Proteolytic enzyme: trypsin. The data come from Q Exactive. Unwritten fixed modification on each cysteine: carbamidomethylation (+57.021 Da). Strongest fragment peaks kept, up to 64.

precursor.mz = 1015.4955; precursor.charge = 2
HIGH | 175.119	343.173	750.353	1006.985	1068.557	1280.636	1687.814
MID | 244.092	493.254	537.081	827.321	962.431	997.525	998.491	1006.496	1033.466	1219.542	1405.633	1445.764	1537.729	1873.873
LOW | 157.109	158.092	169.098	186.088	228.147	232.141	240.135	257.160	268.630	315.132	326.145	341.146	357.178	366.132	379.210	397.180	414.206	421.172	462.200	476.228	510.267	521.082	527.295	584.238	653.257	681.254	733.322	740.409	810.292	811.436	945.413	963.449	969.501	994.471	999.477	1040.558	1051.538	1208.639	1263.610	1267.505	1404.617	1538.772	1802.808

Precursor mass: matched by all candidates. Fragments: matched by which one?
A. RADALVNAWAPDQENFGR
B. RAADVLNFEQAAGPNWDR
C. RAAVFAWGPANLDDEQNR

A fits best.

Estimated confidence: 0.99
Peak annotations: y1-H2O (157.11); y1-NH3 (158.09); internal AP (169.10); y1 (175.12); internal NA (186.09); b2 (228.15); y2 (232.14); internal DQ (244.09); b3-NH3 (326.15); internal PDQ (341.15); b3 (343.17); y3 (379.21); b4-NH3 (397.18); b4 (414.21); y4-NH3 (476.23); y4 (493.25); b5-NH3 (510.27); b5 (527.30); y6-NH3 (733.32); b7 (740.41); y6 (750.35); b8 (811.44); y8-NH3 (945.41); y8 (962.43); b9 (997.53); p-H2O++ (1006.50); p-NH3++ (1006.99); y9 (1033.47); a10 (1040.56); b10-NH3 (1051.54); b10 (1068.56); y10 (1219.54); b12-NH3 (1263.61); b12 (1280.64); y12 (1404.62); b14 (1537.73); y15 (1687.81); y17 (1873.87)